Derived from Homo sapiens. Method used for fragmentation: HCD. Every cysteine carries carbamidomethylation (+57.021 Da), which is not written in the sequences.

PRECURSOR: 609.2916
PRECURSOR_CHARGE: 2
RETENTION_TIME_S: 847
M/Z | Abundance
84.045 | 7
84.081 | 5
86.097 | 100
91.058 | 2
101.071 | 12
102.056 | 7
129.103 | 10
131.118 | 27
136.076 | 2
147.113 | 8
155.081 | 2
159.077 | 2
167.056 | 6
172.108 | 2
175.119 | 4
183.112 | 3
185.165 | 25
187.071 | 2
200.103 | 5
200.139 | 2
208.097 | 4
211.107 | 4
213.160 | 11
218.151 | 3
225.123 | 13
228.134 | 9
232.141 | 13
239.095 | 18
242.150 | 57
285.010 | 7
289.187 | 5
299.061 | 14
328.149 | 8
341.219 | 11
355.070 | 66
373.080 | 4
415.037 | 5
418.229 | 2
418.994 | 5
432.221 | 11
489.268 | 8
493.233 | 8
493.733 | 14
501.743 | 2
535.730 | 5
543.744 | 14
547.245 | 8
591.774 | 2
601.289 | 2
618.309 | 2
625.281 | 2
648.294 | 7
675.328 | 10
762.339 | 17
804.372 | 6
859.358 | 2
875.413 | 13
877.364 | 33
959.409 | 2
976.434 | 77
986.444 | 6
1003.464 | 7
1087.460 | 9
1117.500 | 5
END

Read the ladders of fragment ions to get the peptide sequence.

A precursor at m/z 609.2916 with charge 2+ means a neutral mass of 1216.569 Da.

Reading from the C-terminal end, the y series starts at water plus a proton (19.018):
y1 175.119: +156.101 = R
y2 232.141: +57.022 = G
y4 432.221: +200.080 = tentatively A + E, order unknown
y5 547.245: +115.024 = D
y6 648.294: +101.049 = T
y7 762.339: +114.045 = N
y8 877.364: +115.025 = D
y9 976.434: +99.070 = V
Step from the last y ion to MH+: 241.14 = tentatively L/I + Q, order unknown

Here is the b series, read from the N-terminus and starting from a proton (1.007):
b2 242.150: +241.143 = tentatively L/I + Q, order unknown
b3 341.219: +99.069 = V
b ion 986.444: +645.225 = unidentified residues
Remaining mass between the last b ion and MH+ - H2O: 213.12 = tentatively G + R, or N + V, order unknown

These singly charged ions give only part of the sequence: (241.143 Da)VDNTD(200.080 Da)GR.

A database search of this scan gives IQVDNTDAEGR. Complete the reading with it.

241.143 = IQ (calculated 241.143)
200.080 = AE (calculated 200.080)
Calculated mass 1216.568 Da; observed 1216.569 Da.

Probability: 0.99
What each peak is: 86.097 = imm. L/I, 976.434 = y9, 242.150 = b2, 877.364 = y8, 762.339 = y7, 543.744 = y10-H2O++, 225.123 = b2-NH3, 232.141 = y2, 101.071 = imm. Q, 341.219 = b3, 432.221 = y4, 1087.460 = y10-NH3, 228.134 = int. QV, 547.245 = y5, 648.294 = y6, 84.045 = imm. E-H2O, 102.056 = imm. E, 986.444 = b9, 175.119 = y1, 200.139 = int. QV-CO, 959.409 = y9-NH3, 187.071 = int. DA, 159.077 = int. DA-CO, 859.358 = y8-H2O